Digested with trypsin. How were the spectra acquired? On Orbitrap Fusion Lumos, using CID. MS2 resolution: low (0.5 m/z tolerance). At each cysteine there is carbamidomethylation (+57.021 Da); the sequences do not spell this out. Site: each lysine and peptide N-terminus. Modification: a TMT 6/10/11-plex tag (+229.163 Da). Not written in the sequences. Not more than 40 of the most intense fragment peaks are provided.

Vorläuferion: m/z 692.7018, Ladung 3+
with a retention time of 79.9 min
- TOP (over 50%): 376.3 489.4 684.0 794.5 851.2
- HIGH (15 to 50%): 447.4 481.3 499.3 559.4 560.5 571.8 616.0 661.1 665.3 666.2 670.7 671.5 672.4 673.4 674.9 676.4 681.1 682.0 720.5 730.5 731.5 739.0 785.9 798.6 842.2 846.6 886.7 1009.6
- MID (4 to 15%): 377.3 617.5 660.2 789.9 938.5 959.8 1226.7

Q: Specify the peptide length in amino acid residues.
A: 13 residues.

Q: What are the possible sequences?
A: NHPYFNDLDNQIK
Confidence: 99%
Next best: none close

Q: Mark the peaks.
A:
  376.3 y(1)
  377.3 y(1)+i
  481.3 b(2)
  489.4 y(2)
  559.4 b(7)^2
  616.0 b(8)^2
  617.5 y(3)
  673.4 b(9)^2
  730.5 b(10)^2
  731.5 y(4)
  794.5 b(11)^2
  798.6 y(11)^2
  846.6 y(5)
  851.2 b(12)^2

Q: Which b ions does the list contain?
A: b2, b7, b8, b9, b10, b11 and b12.

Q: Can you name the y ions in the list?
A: y1, y2, y3, y4, y5 and y11.

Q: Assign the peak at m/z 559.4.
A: At m/z 559.4 the ion is b(7)^2, which denotes the first 7 residues (NHPYFND), charge 2+.

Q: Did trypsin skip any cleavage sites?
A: No missed sites.